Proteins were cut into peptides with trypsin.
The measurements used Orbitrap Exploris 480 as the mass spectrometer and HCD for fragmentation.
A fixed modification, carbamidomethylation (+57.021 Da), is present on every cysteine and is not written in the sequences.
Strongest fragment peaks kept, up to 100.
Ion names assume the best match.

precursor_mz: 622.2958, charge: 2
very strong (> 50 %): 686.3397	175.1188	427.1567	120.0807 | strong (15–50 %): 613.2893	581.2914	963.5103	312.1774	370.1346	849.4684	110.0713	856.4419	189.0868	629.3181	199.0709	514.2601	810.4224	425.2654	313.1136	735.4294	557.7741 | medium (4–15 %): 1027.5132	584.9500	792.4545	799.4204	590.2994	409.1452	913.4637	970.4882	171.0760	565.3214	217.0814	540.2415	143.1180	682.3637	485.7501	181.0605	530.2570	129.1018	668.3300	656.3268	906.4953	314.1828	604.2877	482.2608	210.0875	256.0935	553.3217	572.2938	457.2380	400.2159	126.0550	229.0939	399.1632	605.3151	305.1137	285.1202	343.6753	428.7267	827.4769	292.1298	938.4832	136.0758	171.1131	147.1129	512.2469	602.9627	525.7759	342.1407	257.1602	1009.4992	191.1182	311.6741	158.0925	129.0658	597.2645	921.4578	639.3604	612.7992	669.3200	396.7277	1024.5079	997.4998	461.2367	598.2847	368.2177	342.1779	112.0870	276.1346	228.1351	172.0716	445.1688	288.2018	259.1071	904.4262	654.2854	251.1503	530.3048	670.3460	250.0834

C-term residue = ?
That is arginine (R).

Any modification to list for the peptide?
Modified: yes (oxidation on M10).

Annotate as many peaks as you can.
* 175.1188 = y1
* 312.1774 = y2
* 425.2654 = y3
* 572.2938 = y4
* 629.3181 = y5
* 686.3397 = y6
* 343.6753 = y6^2
* 799.4204 = y7
* 400.2159 = y7^2
* 856.4419 = y8
* 428.7267 = y8^2
* 913.4637 = y9
* 457.2380 = y9^2
* 970.4882 = y10
* 485.7501 = y10^2
* 1027.5132 = y11
* 514.2601 = y11^2
* 557.7741 = y12^2
* 217.0814 = b2
* 445.1688 = b6
* 158.0925 = y1-NH3
* 565.3214 = y5-CH4SO
* 669.3200 = y6-NH3
* 311.6741 = y6-CH4SO^2
* 735.4294 = y7-CH4SO
* 368.2177 = y7-CH4SO^2
* 396.7277 = y8-CH4SO^2
* 849.4684 = y9-CH4SO
* 906.4953 = y10-CH4SO
* 963.5103 = y11-CH4SO
* 482.2608 = y11-CH4SO^2
* 525.7759 = y12-CH4SO^2
* 199.0709 = b2-H2O
* 256.0935 = b3-H2O
* 313.1136 = b4-H2O
* 370.1346 = b5-H2O
* 427.1567 = b6-H2O
* 540.2415 = b7-H2O
* 597.2645 = b8-H2O
* 654.2854 = b9-H2O
* 189.0868 = a2
* 590.2994 = precursor-CH4SO^2
* 613.2893 = precursor-H2O^2
* 143.1180 = internal GL-CO
* 171.1131 = internal GL
* 172.0716 = internal GGG
* 228.1351 = internal GGL
* 229.0939 = internal GGGG
* 251.1503 = internal LH
* 110.0713 = immonium H
* 112.0870 = immonium R-NH3

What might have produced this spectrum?
  ESGGGGLGGM(+15.99)LHR [0.99]